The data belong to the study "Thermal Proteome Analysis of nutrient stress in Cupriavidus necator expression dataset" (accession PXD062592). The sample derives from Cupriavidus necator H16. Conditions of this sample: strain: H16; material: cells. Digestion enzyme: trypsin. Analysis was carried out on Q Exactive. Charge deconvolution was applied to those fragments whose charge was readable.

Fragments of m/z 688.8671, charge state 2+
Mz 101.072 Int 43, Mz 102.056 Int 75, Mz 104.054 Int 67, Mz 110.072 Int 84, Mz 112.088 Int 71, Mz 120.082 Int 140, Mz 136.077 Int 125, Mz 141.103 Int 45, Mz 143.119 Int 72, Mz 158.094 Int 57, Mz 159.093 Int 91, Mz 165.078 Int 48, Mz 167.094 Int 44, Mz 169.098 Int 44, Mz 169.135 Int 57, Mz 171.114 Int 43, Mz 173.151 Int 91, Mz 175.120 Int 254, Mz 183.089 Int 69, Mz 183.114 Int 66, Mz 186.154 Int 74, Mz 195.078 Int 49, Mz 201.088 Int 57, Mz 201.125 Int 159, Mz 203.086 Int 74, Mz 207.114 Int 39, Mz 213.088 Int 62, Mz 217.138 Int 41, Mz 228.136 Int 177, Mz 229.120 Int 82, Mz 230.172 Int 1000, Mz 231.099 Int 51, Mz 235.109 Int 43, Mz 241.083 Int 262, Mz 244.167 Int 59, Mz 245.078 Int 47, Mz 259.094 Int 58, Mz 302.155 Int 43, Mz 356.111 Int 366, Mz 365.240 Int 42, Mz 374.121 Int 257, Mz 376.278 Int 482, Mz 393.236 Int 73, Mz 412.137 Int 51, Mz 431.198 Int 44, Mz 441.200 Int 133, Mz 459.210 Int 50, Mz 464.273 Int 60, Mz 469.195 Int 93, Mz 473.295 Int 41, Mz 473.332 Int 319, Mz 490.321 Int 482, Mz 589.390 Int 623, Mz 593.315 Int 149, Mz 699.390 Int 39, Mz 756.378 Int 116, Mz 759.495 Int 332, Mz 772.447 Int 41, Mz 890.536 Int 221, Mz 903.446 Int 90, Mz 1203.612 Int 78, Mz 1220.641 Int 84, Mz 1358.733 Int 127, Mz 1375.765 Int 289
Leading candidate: EEDIMAVVNK(tmt) (high)
Formula: C56[13C]4H102N13[15N]O20S | Mass error: -1.7 ppm | Share of listed intensity explained: 52% | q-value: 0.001 | Source protein: Co-chaperonin GroES (groES, Q0KDR8) | Residues: 87-96 | Organism: Cupriavidus necator | Observed mass: 1375.720 Da | Order not fixed by the main ion series: A6-V7
Explained peaks: whole tag (230.172); y3 (589.390); y1 (376.278); y2 (490.321); b3-H2O (356.111); y5 (759.495); b2-H2O (241.083); b3 (374.121); y6 (890.536); b4-H2O (469.195); a1 (102.056); immonium M (104.054); b2 (259.094); a2 (231.099); internal-DIMA (431.198); internal-MAV (302.155); y2-NH3 (473.295)